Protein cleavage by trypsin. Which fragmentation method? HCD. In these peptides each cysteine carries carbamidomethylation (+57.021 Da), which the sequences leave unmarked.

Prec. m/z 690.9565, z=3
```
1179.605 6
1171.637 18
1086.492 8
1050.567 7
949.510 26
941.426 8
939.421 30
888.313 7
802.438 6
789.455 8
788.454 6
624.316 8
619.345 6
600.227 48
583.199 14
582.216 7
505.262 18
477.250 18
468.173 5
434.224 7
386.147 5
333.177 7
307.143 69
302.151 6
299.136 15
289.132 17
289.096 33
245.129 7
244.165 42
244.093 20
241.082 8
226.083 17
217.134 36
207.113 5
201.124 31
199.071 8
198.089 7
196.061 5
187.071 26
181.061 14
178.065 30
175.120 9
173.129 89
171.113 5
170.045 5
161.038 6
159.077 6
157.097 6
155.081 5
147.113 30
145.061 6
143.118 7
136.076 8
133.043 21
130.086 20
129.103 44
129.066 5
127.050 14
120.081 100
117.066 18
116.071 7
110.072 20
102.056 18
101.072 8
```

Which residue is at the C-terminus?
Residue: lysine (K).

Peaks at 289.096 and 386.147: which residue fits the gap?
Between the peaks lies a gap of 97.051, matching proline (P), for which the residue mass is 97.053.

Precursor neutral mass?
Using (m/z − 1.00728) × 3, the mass is 2069.848 Da.

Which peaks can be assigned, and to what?
147.113 = y1 +K; 307.143 = y2 +C; 477.250 = y4 +GI; 624.316 = y5 +F; 939.421 = y8 +GEE; 1086.492 = y9 +F; 289.096 = b2 +CQ; 386.147 = b3 +P; 888.313 = b8; 129.103 = y1-H2O; 130.086 = y1-NH3; 289.132 = y2-H2O; 133.043 = a1; 299.136 = int(PSN); 302.151 = int(PFG); 600.227 = int(PSNGED); 101.072 = immonium Q; 102.056 = immonium E; 120.081 = immonium F

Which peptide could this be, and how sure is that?
CQPSNGEDPFGEEFGICK [near certain, 99%]

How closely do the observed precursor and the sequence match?
Against the calculated m/z of 690.9559, the error is +0.9 ppm.

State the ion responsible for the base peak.
At m/z 120.081: immonium F, corresponding to the immonium ion of phenylalanine.